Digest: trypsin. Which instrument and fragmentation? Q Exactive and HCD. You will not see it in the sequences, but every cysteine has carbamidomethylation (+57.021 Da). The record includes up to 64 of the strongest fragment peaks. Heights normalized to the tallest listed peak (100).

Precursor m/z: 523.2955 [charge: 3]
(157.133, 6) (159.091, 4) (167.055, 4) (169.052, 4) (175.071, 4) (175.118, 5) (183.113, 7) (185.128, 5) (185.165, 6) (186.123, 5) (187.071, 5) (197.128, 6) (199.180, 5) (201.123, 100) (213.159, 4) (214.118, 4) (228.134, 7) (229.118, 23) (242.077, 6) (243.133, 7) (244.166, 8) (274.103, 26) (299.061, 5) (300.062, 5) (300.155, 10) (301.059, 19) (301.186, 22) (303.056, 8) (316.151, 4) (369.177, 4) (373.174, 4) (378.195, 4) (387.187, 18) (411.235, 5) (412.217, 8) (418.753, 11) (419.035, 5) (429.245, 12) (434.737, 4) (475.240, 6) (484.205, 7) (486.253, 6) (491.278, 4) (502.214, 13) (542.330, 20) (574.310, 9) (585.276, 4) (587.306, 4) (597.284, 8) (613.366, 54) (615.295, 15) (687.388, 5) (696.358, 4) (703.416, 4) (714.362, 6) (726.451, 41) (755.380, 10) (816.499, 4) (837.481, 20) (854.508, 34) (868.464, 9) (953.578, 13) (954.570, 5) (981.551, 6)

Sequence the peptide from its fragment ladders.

Precursor m/z = 523.2955, charge = 3+, neutral mass = 1566.865 Da.

y ladder, starting at 19.018 for water plus a proton, read from the C-terminus:
y2 244.166: +225.148 = a gap (could be K + P, in either order)
y3 301.186: +57.020 = G
y4 429.245: +128.059 = Q
y5 542.330: +113.085 = L/I
y6 613.366: +71.036 = A
y7 726.451: +113.085 = L/I
y8 854.508: +128.057 = Q
y9 953.578: +99.070 = V
Between the last y ion and the whole peptide (MH+): 614.29 = a gap (residues unknown)

b ladder as read from the N-terminus, with a proton (1.007) as the base:
b2 229.118: +228.111 = a gap (could be D + L/I, or E + V, or M + P, in either order)
b3 316.151: +87.033 = S
b4 373.174: +57.023 = G
b5 502.214: +129.040 = E
b6 615.295: +113.081 = L/I
b7 714.362: +99.067 = V

Partial sequence: (228.111 Da)SGELVQLALQG(225.148 Da). I and L are not distinguished.

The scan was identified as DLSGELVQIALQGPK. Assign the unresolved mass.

DL weighs 228.111, for the gap of 228.111.
PK weighs 225.148, for the gap of 225.148.
Calculated mass 1566.862 Da; observed 1566.865 Da.

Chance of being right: 0.99
Fragment ions:
201.123: a2
613.366: y6
726.451: y7
854.508: y8
274.103: int(SGE)
229.118: b2
301.186: y3
837.481: y8-NH3
542.330: y5
387.187: int(LSGE)
615.295: b6
502.214: b5
953.578: y9
429.245: y4
300.155: int(GEL)
244.166: y2
412.217: y4-NH3
597.284: b6-H2O
243.133: int(EL)
484.205: b5-H2O
228.134: int(VQ)
157.133: int(IA-CO)
714.362: b7
185.165: int(LV-CO)
187.071: int(GE)
411.235: y4-H2O
185.128: int(IA)
213.159: int(LV)
696.358: b7-H2O
373.174: b4
587.306: a6
316.151: b3